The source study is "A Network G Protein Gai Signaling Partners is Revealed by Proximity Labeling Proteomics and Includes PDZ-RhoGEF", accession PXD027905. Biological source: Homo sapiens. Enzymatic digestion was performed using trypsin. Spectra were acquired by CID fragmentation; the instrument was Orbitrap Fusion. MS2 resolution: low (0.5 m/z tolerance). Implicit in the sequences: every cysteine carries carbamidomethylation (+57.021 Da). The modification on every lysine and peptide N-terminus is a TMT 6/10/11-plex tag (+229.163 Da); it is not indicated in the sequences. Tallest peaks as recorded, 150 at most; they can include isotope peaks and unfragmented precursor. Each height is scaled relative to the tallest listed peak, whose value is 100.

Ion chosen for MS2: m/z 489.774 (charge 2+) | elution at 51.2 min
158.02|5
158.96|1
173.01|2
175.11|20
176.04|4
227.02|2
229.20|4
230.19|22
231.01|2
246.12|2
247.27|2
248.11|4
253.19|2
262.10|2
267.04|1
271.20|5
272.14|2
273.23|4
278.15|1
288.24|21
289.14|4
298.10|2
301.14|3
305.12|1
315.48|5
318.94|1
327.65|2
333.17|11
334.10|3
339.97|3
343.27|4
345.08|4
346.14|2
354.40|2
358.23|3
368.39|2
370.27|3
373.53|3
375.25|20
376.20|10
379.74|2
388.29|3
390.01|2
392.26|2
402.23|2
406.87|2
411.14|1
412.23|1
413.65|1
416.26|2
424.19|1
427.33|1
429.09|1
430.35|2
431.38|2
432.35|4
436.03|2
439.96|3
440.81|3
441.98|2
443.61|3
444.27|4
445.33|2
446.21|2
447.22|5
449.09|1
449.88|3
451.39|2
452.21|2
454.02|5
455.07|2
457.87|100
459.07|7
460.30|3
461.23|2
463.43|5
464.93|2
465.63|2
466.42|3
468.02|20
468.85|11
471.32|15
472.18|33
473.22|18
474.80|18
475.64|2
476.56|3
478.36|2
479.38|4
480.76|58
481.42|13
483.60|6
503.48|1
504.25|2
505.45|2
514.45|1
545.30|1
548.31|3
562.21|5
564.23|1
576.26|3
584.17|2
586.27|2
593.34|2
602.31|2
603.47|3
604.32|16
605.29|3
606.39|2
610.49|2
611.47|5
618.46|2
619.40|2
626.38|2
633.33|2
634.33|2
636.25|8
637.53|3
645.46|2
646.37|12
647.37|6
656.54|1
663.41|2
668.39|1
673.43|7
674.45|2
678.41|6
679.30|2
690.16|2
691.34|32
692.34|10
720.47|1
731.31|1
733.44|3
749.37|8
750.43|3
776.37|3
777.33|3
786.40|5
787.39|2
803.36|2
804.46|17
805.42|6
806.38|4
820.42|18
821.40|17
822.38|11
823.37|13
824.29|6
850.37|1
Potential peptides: {"ASSESLR": "90%"}
Modifications: only the fixed ones
Cleavages seen: 5 of 6
Species: Homo sapiens
Precursor neutral mass: 977.533 Da
What each peak is: y(1) (175.11), y(2) (288.24), y(3) (375.25), y(6) (678.41), b(1) (301.14), b(2) (388.29), b(4) (604.32), b(5) (691.34), b(6) (804.46), y(2)-NH3 (271.20), y(3)-NH3 (358.23), b(2)-H2O (370.27), b(5)-H2O (673.43), b(6)-H2O (786.40), a(1) (273.23), prec-H2O^2 (480.76), b(4) M+1 (605.29), b(5)-H2O M+1 (674.45), y(6) M+1 (679.30), b(5) M+1 (692.34), b(6)-H2O M+1 (787.39), b(6) M+1 (805.42)